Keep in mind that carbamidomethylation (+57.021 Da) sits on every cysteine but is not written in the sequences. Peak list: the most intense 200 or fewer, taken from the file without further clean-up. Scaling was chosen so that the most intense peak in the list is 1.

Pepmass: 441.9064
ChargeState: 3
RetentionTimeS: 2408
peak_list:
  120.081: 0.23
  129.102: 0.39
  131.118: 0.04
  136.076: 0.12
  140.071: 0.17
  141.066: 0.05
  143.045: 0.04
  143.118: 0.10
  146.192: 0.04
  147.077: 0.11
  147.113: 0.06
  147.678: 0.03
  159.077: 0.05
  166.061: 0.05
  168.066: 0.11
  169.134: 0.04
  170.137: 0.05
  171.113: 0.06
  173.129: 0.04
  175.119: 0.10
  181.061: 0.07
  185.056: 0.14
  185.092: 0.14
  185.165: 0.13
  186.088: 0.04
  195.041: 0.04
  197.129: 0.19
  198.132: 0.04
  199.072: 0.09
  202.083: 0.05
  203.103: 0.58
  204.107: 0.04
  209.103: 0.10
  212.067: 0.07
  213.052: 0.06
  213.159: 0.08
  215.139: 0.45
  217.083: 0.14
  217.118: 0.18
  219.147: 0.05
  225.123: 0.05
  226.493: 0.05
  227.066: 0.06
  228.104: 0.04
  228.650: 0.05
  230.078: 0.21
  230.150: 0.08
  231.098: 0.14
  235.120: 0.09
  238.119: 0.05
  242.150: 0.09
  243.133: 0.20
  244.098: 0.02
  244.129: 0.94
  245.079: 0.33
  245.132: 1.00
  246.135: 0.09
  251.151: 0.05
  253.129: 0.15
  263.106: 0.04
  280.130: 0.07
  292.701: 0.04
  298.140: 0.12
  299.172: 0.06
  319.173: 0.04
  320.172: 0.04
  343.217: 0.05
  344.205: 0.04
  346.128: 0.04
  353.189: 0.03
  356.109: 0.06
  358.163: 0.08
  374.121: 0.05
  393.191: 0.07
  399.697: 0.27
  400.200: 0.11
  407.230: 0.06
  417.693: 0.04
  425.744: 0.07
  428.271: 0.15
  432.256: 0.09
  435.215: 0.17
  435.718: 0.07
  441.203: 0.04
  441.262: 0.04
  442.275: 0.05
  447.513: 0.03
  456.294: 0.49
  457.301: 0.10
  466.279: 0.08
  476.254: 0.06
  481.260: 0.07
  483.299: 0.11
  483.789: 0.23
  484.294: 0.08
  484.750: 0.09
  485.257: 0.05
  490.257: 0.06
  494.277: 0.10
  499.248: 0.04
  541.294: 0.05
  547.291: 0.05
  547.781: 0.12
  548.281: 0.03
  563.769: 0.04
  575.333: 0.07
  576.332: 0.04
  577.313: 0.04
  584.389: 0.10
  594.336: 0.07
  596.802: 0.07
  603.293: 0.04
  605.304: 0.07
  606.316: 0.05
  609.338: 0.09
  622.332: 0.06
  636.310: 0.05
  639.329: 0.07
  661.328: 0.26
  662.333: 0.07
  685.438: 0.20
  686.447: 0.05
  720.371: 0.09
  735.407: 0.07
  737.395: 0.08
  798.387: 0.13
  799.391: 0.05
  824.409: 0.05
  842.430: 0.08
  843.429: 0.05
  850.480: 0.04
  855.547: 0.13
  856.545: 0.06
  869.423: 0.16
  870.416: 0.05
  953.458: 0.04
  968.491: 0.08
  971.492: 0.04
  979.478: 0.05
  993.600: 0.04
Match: IEIVAHNDLSGR
Match probability: 99%
Error: +2.3 ppm
Bond coverage: 8 of 11
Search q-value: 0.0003
Matched peaks: 215.139 a2+ | 399.697 y7++ | 661.328 y6+ | 243.133 b2+ | 435.215 y8++ | 869.423 y8+ | 798.387 y7+ | 400.200 y7++ isotope | 175.119 y1+ | 432.256 y4+ | 484.750 y9++ | 968.491 y9+ | 596.802 y11-H2O++ | 435.718 y8++ isotope | 662.333 y6+ isotope | 799.391 y7+ isotope | 541.294 y10++ | 225.123 b2-H2O+ | 319.173 y3+

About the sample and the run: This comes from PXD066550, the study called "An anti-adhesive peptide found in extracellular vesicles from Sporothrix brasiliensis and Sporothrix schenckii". Species sampled: Sporothrix sp. Digested with trypsin. Data were collected with HCD fragmentation on Orbitrap Exploris 480.